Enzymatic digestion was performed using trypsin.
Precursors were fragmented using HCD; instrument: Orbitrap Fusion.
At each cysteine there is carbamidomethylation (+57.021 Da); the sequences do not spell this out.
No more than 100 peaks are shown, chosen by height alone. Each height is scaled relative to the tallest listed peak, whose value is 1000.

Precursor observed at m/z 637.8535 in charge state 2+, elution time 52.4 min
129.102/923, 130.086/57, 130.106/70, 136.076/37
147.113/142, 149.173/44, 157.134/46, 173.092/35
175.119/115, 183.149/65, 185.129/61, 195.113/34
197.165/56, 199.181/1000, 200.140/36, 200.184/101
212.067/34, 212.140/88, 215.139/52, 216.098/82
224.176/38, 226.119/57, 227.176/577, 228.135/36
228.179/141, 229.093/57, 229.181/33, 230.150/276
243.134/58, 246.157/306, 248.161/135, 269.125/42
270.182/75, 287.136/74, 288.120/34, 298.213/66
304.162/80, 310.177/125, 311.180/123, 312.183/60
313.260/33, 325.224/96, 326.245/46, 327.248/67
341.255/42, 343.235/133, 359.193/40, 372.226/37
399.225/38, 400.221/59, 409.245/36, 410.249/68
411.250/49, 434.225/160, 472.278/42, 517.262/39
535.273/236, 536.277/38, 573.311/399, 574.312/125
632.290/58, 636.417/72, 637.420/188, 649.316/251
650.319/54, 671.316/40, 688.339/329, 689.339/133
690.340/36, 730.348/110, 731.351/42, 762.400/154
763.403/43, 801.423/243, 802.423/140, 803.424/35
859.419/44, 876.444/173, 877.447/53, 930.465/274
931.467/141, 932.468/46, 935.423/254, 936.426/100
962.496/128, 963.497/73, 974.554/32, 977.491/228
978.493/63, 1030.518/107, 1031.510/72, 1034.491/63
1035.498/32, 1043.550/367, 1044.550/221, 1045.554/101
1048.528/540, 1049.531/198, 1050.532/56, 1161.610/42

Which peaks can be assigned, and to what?
129.102 (y_1-H2O), 130.086 (y_1-NH3), 130.106 (y_1-H2O iso1), 147.113 (y_1), 157.134 (int. IA-CO), 173.092 (int. AT), 185.129 (int. IA), 199.181 (a_2), 200.140 (int. NL-CO), 200.184 (a_2 iso1), 216.098 (int. TN), 227.176 (b_2), 228.135 (int. NL), 228.179 (b_2 iso1), 229.181 (b_2 iso2), 230.150 (y_2-H2O), 248.161 (y_2), 269.125 (int. ATN-H2O), 287.136 (int. ATN), 288.120 (int. TGE), 298.213 (b_3), 359.193 (y_3-H2O), 400.221 (int. IATN), 434.225 (y_4), 517.262 (y_5-H2O), 535.273 (y_5), 536.277 (y_5 iso1), 632.290 (y_6-NH3), 649.316 (y_6), 650.319 (y_6 iso1), 762.400 (y_7), 763.403 (y_7 iso1), 859.419 (y_8-NH3), 876.444 (y_8), 877.447 (y_8 iso1), 977.491 (y_9), 978.493 (y_9 iso1), 1030.518 (y_10-H2O), 1048.528 (y_10), 1049.531 (y_10 iso1), 1050.532 (y_10 iso2), 1161.610 (y_11)

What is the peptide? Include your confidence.
IIATNLNTGETK
Match confidence: 99%